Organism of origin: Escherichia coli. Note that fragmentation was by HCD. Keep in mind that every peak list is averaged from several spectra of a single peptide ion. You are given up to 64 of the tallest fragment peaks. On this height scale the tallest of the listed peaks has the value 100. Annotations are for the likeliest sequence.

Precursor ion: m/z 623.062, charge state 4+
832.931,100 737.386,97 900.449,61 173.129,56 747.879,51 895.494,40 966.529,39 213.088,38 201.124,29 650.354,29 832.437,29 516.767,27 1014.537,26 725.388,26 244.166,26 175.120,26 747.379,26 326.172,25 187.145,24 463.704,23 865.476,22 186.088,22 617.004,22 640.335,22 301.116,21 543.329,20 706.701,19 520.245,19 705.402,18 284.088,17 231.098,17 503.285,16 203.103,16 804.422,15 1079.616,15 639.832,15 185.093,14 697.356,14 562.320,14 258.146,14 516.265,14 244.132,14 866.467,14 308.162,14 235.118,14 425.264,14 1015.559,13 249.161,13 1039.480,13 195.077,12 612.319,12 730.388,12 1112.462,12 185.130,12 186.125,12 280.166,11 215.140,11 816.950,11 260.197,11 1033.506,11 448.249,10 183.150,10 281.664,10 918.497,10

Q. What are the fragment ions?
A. 175.120 is y1, 186.088 is b2, 281.664 is y4++, 284.088 is b3-NH3, 301.116 is b3, 425.264 is y3, 448.249 is y7++, 562.320 is y4, 706.701 is y19+++, 725.388 is y5, 730.388 is y20+++, 804.422 is y14++, 895.494 is y7, 966.529 is y8, 1079.616 is y9

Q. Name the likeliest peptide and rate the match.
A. GQDAPGEARNDGEILAGIYHHLR (confident, 99%)

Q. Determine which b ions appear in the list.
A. b2 and b3.